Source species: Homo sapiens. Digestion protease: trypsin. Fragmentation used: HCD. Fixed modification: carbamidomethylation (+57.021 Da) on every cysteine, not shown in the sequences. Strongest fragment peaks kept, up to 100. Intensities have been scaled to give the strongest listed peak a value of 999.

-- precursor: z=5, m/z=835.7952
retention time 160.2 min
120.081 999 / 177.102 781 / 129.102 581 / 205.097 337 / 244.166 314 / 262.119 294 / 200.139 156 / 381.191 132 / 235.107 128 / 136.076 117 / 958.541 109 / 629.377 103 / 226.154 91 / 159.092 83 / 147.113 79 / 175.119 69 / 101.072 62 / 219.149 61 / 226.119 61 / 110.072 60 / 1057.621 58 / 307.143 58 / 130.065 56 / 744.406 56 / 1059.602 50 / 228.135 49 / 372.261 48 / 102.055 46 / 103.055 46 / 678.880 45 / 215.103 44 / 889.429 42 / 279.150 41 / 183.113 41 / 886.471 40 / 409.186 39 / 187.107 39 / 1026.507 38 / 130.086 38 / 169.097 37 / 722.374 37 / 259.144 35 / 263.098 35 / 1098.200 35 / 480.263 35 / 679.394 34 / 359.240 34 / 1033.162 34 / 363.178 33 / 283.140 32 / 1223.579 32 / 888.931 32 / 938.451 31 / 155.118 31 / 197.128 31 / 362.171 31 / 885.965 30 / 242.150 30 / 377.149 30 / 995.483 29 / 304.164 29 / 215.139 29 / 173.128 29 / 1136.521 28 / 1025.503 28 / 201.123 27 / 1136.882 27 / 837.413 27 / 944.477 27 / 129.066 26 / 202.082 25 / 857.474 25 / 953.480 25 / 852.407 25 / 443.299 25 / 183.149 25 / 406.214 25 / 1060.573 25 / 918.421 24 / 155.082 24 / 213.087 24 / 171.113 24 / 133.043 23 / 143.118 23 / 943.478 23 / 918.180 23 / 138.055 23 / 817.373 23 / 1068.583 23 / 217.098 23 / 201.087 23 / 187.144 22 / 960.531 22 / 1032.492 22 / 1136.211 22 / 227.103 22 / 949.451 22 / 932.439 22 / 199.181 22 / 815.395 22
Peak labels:
y1 +K 147.113
y2 +P 244.166
y3 +K 372.261
y4 +A 443.299
y5 +W 629.377
y6 +D 744.406
y7 +L 857.474
y8 +T 958.541
y9 +V 1057.621
y12(2+) +GNK 678.880
y16(2+) 885.965
y17(2+) +D 943.478
y26(3+) 944.477
b2 +GF 205.097
b3 +G 262.119
b4 +F 409.186
y1-H2O 129.102
y1-NH3 130.086
y2-H2O 226.154
a2 177.102
a4 381.191
internal VT-CO 173.128
internal VT-H2O 183.113
internal VD-CO 187.107
internal TL-CO 187.144
internal TL-H2O 197.128
internal AK 200.139
internal EA 201.087
internal VT 201.123
internal NS 202.082
internal VD 215.103
internal TL 215.139
internal GFV 304.164
internal FVD 362.171
internal DFN 377.149
Imm-E 102.055
Imm-F 120.081
Imm-W 159.092
y16(2+)+i 886.471
Matches:
  GFGFVDFNSEEDAKAAKEAM(ox)EDGEIDGNKVTLDWAKPK, fairly confident, 90%
Modified residues: oxidation on M20
Elemental formula: C183H276N46O64S
Precursor error: -1.9 ppm
Explained intensity: 69%
Residues whose order the peaks leave open: G1-F2, V5-D12, A13-E21, G23-D26, G27-K29